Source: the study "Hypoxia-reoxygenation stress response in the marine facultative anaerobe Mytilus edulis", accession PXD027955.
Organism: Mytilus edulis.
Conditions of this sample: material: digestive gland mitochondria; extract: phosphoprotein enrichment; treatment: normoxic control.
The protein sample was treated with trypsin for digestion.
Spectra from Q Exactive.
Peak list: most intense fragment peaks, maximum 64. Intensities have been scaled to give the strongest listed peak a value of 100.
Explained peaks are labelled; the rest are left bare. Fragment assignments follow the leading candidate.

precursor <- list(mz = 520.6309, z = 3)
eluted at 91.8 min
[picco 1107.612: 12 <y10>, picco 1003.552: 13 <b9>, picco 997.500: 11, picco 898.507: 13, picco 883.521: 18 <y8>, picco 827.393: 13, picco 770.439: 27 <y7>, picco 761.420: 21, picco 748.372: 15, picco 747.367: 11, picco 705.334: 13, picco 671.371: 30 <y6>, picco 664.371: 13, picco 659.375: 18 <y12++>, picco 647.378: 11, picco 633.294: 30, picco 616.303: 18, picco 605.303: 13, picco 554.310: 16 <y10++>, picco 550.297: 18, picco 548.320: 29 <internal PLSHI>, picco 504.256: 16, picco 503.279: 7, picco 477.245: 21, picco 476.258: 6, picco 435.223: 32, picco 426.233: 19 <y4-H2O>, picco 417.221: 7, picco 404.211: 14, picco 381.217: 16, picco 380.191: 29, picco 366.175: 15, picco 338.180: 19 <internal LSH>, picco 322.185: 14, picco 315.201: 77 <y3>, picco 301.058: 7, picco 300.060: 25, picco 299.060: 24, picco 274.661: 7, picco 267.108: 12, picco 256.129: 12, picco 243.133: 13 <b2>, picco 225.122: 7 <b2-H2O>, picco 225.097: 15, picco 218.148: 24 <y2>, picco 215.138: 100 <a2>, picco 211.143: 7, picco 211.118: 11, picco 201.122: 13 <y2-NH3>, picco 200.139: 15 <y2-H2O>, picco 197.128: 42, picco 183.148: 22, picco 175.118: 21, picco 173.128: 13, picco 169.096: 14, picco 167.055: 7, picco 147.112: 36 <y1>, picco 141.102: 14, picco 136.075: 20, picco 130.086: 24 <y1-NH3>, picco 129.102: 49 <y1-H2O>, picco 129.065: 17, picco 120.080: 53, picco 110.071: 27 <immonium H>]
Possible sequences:
  EIPLSHIVNIEPAK, probability 99%
Formula: C71H118N18O21
Precursor mass error: -0.7 ppm
Share of listed intensity explained: 45%
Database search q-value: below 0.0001
Species: Mytilus edulis
Observed mass: 1558.871 Da
Residues the ladder does not order: E1-I2, P3-L4, S5-H6, I10-E11